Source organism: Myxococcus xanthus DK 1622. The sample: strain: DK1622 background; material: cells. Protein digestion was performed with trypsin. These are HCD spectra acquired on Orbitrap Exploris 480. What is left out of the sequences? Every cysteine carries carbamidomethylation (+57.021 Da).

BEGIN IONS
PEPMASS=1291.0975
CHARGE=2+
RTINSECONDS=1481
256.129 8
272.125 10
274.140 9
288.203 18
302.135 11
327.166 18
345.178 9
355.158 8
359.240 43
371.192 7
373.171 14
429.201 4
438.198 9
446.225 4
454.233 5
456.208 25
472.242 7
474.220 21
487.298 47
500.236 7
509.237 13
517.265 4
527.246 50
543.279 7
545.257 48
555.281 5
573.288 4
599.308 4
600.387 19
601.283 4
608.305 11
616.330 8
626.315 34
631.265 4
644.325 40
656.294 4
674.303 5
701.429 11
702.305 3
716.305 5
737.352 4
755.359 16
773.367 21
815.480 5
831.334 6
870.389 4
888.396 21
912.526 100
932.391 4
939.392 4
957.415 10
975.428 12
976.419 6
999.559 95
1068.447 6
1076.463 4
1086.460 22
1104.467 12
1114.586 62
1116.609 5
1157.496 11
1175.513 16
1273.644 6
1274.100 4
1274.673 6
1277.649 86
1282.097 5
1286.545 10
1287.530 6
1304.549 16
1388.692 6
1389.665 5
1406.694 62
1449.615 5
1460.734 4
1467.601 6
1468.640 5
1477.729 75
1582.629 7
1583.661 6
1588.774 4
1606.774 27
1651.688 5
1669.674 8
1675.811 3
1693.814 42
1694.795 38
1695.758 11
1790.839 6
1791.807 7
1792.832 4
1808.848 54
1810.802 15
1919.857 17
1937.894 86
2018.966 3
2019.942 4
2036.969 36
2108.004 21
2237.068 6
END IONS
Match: TATAEAVEDSEAEYDSPNTLQAIR [0.99]
PTMs: none
Monoisotopic mass: 2580.1827 Da
Intensity explained: 73%
Bond coverage: 20 of 23
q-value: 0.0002
Protein match: D-alanine-D-alanine ligase family protein (MXAN_4097, Q1D4Z8)
Location: 360-383
Termini: one end was not made by the enzyme
Order taken from the database: T1-T3, I23-R24
Peak labels: 256.129 b3-H2O, 272.125 int AEA, 274.140 b3, 288.203 y2, 302.135 int TAE, 327.166 b4-H2O, 345.178 b4, 359.240 y3, 371.192 int AEAV, 373.171 int ATAE, 429.201 int EAVE, 446.225 a5, 456.208 b5-H2O, 474.220 b5, 487.298 y4, 517.265 a6, 527.246 b6-H2O, 545.257 b6, 600.387 y5, 616.330 a7, 626.315 b7-H2O, 644.325 b7, 701.429 y6, 755.359 b8-H2O, 773.367 b8, 815.480 y7, 870.389 b9-H2O, 888.396 b9, 912.526 y8, 957.415 b10-H2O, 975.428 b10, 999.559 y9, 1086.460 b11-H2O, 1104.467 b11, 1114.586 y10, 1157.496 b12-H2O, 1175.513 b12, 1277.649 y11, 1282.097 parent-H2O(2+), 1286.545 b13-H2O, 1304.549 b13, 1388.692 y12-H2O, 1389.665 y12-NH3, 1406.694 y12, 1449.615 b14-H2O, 1467.601 b14, 1477.729 y13, 1582.629 b15, 1588.774 y14-H2O, 1606.774 y14, 1669.674 b16, 1693.814 y15, 1791.807 y16-NH3, 1919.857 y17-H2O